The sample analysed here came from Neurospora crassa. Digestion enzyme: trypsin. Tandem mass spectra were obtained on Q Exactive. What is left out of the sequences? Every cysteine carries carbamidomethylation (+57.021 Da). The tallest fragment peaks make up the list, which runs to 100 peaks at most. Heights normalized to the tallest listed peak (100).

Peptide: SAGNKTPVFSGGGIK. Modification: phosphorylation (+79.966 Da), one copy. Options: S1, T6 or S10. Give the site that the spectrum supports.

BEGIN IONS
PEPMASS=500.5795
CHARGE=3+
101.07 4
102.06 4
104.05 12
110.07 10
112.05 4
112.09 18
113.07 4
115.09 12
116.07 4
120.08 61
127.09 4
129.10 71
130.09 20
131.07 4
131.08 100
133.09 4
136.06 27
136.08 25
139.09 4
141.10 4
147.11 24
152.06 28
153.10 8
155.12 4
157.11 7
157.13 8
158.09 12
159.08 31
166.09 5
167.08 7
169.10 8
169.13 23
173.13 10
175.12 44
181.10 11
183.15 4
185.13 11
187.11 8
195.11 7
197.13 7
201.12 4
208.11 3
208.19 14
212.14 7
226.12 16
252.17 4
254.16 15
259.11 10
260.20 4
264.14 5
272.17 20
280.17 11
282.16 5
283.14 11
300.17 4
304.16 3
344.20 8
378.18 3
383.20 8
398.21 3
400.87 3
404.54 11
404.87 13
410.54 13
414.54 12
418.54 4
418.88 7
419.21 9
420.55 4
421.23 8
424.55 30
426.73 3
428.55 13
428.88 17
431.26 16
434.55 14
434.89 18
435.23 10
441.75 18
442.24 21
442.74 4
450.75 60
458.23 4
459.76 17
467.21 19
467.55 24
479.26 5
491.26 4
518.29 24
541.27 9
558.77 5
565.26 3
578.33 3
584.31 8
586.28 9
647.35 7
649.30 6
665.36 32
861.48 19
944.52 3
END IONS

For y6 at 518.29, y7 at 665.36 and y9 at 861.48, T6 gives a match and placement on S10 gives none. T6 fits b2 at 159.08 and b5 at 458.23; the alternative, S1, fails to. The location is T6: SAGNKT[+79.9663]PVFSGGGIK.

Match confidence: near certain, 98%
Fragment matches: a2 (131.08), y1-H2O (129.10), F immonium (120.08), y7 (665.36), b2 (159.08), y1 (147.11), y6 (518.29), y1-NH3 (130.09), y9 (861.48), y12³⁺ (428.88), y5 (431.26), int. SGGG (259.11), b6-H3PO4 (541.27), int. PVF (344.20), y7-H2O (647.35), b9-H3PO4²⁺ (442.74), b5 (458.23), y2 (260.20), y10-H3PO4 (944.52)